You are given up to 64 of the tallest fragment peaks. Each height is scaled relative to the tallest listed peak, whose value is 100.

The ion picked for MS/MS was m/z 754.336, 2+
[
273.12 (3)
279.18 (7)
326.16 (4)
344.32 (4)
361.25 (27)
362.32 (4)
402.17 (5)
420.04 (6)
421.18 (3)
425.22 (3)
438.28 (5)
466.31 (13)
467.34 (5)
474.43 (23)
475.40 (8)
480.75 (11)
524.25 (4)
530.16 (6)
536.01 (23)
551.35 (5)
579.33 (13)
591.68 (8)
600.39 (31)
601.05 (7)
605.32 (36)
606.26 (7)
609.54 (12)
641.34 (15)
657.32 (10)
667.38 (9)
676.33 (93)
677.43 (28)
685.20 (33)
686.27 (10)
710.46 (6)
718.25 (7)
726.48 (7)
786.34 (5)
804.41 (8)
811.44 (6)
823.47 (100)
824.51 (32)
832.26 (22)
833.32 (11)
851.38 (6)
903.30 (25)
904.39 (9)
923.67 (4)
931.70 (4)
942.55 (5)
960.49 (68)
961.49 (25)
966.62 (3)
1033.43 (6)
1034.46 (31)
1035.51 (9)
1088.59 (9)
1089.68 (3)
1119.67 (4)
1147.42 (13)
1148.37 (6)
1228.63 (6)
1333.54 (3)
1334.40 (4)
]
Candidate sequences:
#1 [+27.9949]-FDEQHFAMIGER (confidence 0.75)
Measured neutral mass: 1506.657 Da
Peak assignments:
m/z 273.12: b2-H2O
m/z 344.32: y3-NH3
m/z 361.25: y3
m/z 362.32: y3 isotope
m/z 402.17: b3-H2O
m/z 420.04: b3
m/z 474.43: y4
m/z 475.40: y4 isotope
m/z 480.75: y8++
m/z 530.16: b4-H2O
m/z 536.01: y9-H2O++
m/z 600.39: y10-H2O++
m/z 605.32: y5
m/z 606.26: y5 isotope
m/z 609.54: y10++
m/z 657.32: a5
m/z 676.33: y6
m/z 677.43: y6 isotope
m/z 685.20: b5
m/z 686.27: b5 isotope
m/z 804.41: a6
m/z 823.47: y7
m/z 824.51: y7 isotope
m/z 832.26: b6
m/z 833.32: b6 isotope
m/z 903.30: b7
m/z 904.39: b7 isotope
m/z 942.55: y8-H2O
m/z 960.49: y8
m/z 961.49: y8 isotope
m/z 1034.46: b8
m/z 1035.51: b8 isotope
m/z 1088.59: y9
m/z 1089.68: y9 isotope
m/z 1147.42: b9
m/z 1148.37: b9 isotope
m/z 1333.54: b11

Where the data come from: The sample was obtained from Bacillus subtilis subsp. subtilis str. 168. Recorded for this sample: strain: 168; material: cells; medium: LB; extract: anti-FLAG affinity pull-down, in-gel tryptic digest. For digestion, trypsin was used. The instrument in this experiment was Q Exactive Plus. MS2 resolution: low (0.5 m/z tolerance).